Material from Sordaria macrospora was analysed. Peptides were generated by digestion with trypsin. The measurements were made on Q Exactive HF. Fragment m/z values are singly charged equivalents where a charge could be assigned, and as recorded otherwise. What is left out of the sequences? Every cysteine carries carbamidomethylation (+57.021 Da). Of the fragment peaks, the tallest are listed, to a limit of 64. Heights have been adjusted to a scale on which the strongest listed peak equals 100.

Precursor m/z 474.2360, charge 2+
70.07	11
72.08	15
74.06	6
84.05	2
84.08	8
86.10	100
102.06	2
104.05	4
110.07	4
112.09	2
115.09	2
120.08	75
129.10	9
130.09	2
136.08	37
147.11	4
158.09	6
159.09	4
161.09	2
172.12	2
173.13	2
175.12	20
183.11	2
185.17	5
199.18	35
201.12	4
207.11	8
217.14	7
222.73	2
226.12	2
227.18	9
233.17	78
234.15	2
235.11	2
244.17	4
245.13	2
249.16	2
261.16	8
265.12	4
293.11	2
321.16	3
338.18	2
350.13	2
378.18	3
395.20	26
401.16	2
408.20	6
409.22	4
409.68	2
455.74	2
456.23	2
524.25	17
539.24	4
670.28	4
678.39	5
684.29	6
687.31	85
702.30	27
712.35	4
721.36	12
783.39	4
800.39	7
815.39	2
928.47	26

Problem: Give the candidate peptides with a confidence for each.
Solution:
1. FIYEGYR (confidence 99%)

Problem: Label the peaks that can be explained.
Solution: 86.10 (immonium L/I) | 687.31 (y5) | 233.17 (a2) | 120.08 (immonium F) | 136.08 (immonium Y) | 395.20 (y3) | 175.12 (y1) | 524.25 (y4) | 261.16 (b2) | 800.39 (y6) | 158.09 (y1-17) | 265.12 (int YE-28) | 670.28 (y5-17) | 321.16 (y2-17) | 378.18 (y3-17) | 350.13 (int YEG) | 102.06 (immonium E) | 293.11 (int YE) | 338.18 (y2) | 84.05 (immonium E-18) | 112.09 (immonium R-17)

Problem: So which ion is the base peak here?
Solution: The m/z 86.10 peak is immonium L/I, meaning the immonium ion of leucine or isoleucine.

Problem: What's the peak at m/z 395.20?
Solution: The signal at m/z 395.20 is annotated y3: the last 3 residues (GYR), charge 1+.